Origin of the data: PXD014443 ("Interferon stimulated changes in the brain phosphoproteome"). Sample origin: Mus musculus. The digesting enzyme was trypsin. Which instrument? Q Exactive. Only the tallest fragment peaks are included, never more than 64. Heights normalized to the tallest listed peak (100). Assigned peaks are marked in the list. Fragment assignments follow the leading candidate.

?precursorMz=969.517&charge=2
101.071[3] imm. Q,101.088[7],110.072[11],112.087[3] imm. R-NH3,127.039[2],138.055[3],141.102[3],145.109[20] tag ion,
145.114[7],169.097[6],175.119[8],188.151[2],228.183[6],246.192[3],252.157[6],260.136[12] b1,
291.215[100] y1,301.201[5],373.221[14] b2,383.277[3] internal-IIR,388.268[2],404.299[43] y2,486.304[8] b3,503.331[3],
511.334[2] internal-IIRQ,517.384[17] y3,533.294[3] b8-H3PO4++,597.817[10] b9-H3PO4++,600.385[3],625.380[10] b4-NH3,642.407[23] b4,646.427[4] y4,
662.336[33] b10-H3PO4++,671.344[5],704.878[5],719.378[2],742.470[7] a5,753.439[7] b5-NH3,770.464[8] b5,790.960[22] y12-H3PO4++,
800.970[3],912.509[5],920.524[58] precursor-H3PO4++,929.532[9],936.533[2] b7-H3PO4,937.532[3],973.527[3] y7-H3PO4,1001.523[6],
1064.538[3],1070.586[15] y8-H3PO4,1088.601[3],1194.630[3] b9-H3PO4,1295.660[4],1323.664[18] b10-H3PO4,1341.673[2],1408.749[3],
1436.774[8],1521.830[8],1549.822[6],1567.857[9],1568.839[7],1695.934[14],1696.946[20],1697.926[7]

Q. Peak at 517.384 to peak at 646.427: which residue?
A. Spacing 129.043 -> glutamate (E), residue mass 129.043.

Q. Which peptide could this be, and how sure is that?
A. {"(+144.10)-DIIRQPS(+79.97)EEEIIK(+144.10)": "99%"}

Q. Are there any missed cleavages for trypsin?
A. After R4; 1 in total.

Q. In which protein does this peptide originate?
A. Astrocytic phosphoprotein PEA-15 (Pea15, Q62048), residues 110 to 122.

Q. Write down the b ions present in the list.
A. b1, b2, b3, b4 and b5.